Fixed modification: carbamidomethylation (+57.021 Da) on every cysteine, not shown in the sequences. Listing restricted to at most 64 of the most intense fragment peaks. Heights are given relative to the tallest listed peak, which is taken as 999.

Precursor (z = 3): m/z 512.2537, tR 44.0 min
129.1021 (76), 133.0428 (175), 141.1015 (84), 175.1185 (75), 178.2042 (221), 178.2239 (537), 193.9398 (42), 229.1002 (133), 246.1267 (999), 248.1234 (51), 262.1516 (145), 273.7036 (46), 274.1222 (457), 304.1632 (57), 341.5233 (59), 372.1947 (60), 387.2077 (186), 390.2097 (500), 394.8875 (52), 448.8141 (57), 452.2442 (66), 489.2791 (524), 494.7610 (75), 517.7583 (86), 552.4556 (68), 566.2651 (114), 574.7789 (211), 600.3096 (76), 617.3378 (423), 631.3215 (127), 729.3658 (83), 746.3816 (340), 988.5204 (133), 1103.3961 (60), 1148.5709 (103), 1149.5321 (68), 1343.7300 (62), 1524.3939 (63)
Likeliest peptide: CLICK(gg)EQVQSR [0.99]
PTMs: a diglycine remnant of ubiquitin on K5 | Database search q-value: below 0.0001 | Protein match: E3 ubiquitin-protein ligase MIB1 (MIB1, Q86YT6) | Residues: 850-860
Peak labels:
129.1021 76 unassigned
133.0428 175 a1
141.1015 84 unassigned
175.1185 75 y1
178.2042 221 unassigned
178.2239 537 unassigned
193.9398 42 unassigned
229.1002 133 unassigned
246.1267 999 a2
248.1234 51 unassigned
262.1516 145 y2
273.7036 46 unassigned
274.1222 457 b2
304.1632 57 unassigned
341.5233 59 unassigned
372.1947 60 unassigned
387.2077 186 b3
390.2097 500 y3
394.8875 52 unassigned
448.8141 57 unassigned
452.2442 66 unassigned
489.2791 524 y4
494.7610 75 y7^2
517.7583 86 unassigned
552.4556 68 unassigned
566.2651 114 y8-17^2
574.7789 211 y8^2
600.3096 76 y5-17
617.3378 423 y5
631.3215 127 y9^2
729.3658 83 unassigned
746.3816 340 y6
988.5204 133 y7
1103.3961 60 unassigned
1148.5709 103 unassigned
1149.5321 68 unassigned
1343.7300 62 unassigned
1524.3939 63 unassigned

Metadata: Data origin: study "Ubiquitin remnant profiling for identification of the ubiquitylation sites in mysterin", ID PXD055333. Biological source: Homo sapiens. HEK293T lysates trypsin-digested; K-ε-GG ubiquitin remnant peptides enriched (PTMScan kit); EASY-nLC 1200 C18 120-min gradient; Orbitrap Fusion Lumos DDA, HCD 30%. The sample: strain: HEK293T; material: cells; genotype: mysterin RING finger and RZ finger mutant (H4014N/H4509A) overexpression; extract: K-ε-GG ubiquitin remnant peptide enrichment. Digested with trypsin. Mass spectrometer Orbitrap Fusion Lumos, fragmentation HCD.